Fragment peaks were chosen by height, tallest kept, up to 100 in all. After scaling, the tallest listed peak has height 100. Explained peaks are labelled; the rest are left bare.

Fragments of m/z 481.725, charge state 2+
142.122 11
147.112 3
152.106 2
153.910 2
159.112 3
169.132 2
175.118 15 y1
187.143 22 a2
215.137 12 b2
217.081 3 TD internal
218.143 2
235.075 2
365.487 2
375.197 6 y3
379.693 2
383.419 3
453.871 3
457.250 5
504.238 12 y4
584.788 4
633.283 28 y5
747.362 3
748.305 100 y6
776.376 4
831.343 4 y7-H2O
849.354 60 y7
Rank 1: LTDEEAER (99%)
Modified residues: none; Formula: C38H63N11O18; Theoretical neutral mass: 961.4353 Da; Intensity explained: 83%; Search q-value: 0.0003; Source protein: Nuclear migration protein nudC (NUDC, Q9Y266); Protein's organism: Homo sapiens; Measured neutral mass: 961.435 Da; Order not fixed by the main ion series: A6-E7

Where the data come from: The biological material was derived from Homo sapiens. HCT116 cells, doxorubicin 1 µM and biotin 50 µM for 24 h, RIPA lysis, streptavidin bead enrichment of biotinylated proteins, on-bead trypsin digestion, label-free LC-MS/MS on Q Exactive (HCD). Protease used: trypsin. For these measurements the instrument was Q Exactive. These are deconvoluted peaks, so an ion of higher charge, the precursor included, can appear at its 1+ m/z.